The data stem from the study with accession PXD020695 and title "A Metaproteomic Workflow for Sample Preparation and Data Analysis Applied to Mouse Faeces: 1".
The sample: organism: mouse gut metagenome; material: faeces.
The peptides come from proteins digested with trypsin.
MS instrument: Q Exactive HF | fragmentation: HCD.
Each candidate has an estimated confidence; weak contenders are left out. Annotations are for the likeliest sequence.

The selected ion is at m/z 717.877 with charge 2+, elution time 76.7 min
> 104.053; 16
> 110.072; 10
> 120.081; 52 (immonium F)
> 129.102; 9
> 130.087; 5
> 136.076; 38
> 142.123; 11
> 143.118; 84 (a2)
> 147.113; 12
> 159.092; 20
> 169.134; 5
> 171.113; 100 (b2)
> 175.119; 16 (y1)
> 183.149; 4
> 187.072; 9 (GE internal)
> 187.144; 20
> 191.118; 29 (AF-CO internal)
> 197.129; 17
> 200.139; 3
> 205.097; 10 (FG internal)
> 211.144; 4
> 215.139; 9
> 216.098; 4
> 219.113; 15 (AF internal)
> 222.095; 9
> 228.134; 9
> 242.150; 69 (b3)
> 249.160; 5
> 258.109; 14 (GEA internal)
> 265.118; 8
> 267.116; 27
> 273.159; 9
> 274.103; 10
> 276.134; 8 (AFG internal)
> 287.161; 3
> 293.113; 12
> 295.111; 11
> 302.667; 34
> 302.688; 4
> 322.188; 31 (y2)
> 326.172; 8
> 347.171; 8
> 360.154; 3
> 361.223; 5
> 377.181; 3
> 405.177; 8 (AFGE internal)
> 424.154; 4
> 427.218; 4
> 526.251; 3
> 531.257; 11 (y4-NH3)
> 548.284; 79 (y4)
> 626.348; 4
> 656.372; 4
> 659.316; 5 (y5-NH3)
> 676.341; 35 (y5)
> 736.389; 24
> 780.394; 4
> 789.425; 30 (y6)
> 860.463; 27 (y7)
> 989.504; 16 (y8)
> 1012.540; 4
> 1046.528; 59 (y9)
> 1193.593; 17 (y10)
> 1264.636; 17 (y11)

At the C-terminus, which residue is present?
R, arginine.

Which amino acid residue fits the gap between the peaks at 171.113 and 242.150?
That is a gap of 71.037, so it matches alanine (A) (residue mass 71.037).

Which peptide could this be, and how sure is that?
AVAFGEALQPEFR
Certainty: almost certain, 99%

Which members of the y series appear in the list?
y1, y2, y4, y5, y6, y7, y8, y9, y10 and y11.